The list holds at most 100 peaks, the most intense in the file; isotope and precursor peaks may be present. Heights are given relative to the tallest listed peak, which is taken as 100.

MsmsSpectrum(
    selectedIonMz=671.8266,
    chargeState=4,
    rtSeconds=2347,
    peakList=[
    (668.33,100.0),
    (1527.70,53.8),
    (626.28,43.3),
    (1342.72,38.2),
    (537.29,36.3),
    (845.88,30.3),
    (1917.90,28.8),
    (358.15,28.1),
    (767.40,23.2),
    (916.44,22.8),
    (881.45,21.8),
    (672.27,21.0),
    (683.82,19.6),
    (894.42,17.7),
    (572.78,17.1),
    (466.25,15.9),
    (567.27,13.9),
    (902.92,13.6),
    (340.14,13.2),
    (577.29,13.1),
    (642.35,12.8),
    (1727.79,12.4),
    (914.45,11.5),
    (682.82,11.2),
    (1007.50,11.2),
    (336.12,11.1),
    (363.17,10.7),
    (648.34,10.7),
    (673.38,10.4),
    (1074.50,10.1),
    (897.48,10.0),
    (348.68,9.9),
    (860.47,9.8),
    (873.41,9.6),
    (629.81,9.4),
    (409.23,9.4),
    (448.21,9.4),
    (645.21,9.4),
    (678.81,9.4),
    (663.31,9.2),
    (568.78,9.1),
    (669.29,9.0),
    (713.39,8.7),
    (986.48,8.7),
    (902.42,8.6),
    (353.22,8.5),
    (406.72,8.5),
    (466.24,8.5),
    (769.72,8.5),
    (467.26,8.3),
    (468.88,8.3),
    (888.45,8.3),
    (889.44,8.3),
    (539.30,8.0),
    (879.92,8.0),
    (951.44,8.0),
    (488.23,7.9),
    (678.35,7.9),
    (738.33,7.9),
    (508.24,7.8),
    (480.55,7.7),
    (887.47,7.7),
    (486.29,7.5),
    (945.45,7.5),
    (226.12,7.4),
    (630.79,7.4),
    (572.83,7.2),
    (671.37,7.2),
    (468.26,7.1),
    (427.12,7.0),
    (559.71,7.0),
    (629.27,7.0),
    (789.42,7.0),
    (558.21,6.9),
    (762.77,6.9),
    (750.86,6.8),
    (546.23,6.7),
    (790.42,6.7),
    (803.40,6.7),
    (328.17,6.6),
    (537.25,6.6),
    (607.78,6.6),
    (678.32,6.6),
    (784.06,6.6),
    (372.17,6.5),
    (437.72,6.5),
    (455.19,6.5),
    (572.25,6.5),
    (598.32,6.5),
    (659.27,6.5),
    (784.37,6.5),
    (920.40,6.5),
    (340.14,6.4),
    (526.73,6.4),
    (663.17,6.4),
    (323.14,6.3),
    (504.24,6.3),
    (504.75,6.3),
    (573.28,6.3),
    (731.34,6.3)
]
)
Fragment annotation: GAP internal 226.12, GYD internal 336.12, b3-H2O 340.14, b3 358.15, y3 409.23, y4 466.25, y4 isotope 467.26, y5 537.29, b12++ 626.28, y6 668.33, b13++ 682.82, y7 767.40, b15++ 845.88, y8 881.45, a9 888.45, b16++ 902.42, b9 916.44, b19++ 1074.50, b14 1527.70, b17 1917.90
Likeliest peptide: GYHPVGAPHGYDLYYLNVMAGPHR
Certainty: 99%
Other possibilities: none
Modifications: none
Elemental formula: C124H174N34O32S
Explained intensity: 40%
Backbone bonds with an ion: 12 of 23
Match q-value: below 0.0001
From protein: Myo-inositol catabolism protein IolB (iolB, A0A0H3C7W4)
Position in protein: 229-252
Organism: Caulobacter vibrioides

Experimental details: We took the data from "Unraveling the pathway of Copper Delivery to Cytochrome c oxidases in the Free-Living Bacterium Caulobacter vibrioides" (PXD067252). Sample source (organism): Caulobacter vibrioides NA1000. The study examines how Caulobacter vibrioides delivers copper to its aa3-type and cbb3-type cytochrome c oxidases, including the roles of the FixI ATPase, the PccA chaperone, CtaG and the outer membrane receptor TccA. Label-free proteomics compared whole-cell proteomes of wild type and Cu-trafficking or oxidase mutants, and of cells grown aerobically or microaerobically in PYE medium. Conditions of this sample: strain: NA1000; material: whole cells. Cleaved with trypsin. Spectra from timsTOF Pro.